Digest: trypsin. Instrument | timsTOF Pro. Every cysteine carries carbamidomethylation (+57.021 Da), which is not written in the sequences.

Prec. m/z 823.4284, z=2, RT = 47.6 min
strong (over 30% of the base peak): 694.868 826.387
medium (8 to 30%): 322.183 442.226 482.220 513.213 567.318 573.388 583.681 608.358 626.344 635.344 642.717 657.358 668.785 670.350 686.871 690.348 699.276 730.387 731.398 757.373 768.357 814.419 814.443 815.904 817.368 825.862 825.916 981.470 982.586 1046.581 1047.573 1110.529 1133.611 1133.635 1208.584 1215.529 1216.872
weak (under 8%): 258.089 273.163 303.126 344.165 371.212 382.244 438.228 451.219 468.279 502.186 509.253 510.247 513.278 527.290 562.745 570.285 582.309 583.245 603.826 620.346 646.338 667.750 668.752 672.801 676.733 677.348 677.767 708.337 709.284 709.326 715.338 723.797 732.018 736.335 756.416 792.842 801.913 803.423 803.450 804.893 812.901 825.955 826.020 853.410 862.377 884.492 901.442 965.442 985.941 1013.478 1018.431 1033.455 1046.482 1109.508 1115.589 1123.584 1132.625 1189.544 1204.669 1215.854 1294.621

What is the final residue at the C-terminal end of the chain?
The residue is lysine (K).

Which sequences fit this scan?
WAPSASPM[+15.9949]QTLSIIK (0.99)

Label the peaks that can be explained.
y10++ = 567.318; y5 = 573.388; y12++ = 646.338; y13++ = 694.868; y14++ = 730.387; precursor-H2O++ = 814.419; y9-CH4SO = 982.586; y9 = 1046.581; y10-H2O = 1115.589; y10 = 1133.635; y11 = 1204.669

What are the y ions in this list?
y5, y9, y10, y11, y12, y13 and y14.

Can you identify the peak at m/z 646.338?
The m/z 646.338 peak is y12++, meaning the last 12 residues (SASPMQTLSIIK), charge 2+.